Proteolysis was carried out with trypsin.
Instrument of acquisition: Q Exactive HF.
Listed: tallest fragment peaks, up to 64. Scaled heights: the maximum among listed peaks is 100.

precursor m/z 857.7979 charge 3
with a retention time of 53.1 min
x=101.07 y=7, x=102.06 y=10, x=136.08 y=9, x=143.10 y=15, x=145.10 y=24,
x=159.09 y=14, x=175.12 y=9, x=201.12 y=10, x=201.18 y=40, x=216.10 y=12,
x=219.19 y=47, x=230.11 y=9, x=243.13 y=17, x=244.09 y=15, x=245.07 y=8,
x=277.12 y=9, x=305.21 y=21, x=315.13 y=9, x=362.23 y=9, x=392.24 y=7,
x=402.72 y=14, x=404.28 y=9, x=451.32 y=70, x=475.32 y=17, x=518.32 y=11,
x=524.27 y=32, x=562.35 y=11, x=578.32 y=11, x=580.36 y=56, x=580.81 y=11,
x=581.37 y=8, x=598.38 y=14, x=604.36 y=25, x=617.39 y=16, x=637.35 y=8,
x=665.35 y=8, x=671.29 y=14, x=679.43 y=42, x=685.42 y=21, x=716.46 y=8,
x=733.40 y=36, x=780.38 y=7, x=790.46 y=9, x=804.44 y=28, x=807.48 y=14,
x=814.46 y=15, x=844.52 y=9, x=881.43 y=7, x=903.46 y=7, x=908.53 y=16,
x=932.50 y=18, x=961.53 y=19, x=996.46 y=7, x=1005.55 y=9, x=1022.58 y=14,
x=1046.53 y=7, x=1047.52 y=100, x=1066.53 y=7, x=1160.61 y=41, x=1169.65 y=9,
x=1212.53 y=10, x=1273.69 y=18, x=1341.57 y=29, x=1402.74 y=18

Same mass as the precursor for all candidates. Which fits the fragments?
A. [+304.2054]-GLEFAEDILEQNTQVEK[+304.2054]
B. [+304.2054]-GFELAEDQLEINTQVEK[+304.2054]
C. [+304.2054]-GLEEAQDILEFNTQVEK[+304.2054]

Final answer: C, [+304.2054]-GLEEAQDILEFNTQVEK[+304.2054]. Ion matches (b and y): 10 for A, 8 for B and 17 for C.

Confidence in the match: near certain, 99%
Interpreted peaks: b7 (1047.52); y1 (451.32); y2 (580.36); y3 (679.43); b8 (1160.61); b4 (733.40); b5 (804.44); b3 (604.36); intact tag (305.21); b6 (932.50); b10 (1402.74); b9 (1273.69); b2 (475.32); int(LE) (243.13); y5 (908.53); int(QD) (244.09); y6 (1022.58); y4 (807.48); int(NT) (216.10); y2-H2O (562.35); imm. E (102.06); int(AQD) (315.13); y4-NH3 (790.46); b1 (362.23); y7 (1169.65); int(EF) (277.12); int(TQ) (230.11); y6-NH3 (1005.55); imm. Q (101.07)
Likely interfering peptide: [+304.2054]-SWSNTDTDEVAVFESFK[+304.2054], 3+, precursor 857.43. Ions: b2 (578.32); y2 (598.38); b3 (665.35); y3 (685.42); y4 (814.46); y5 (961.53)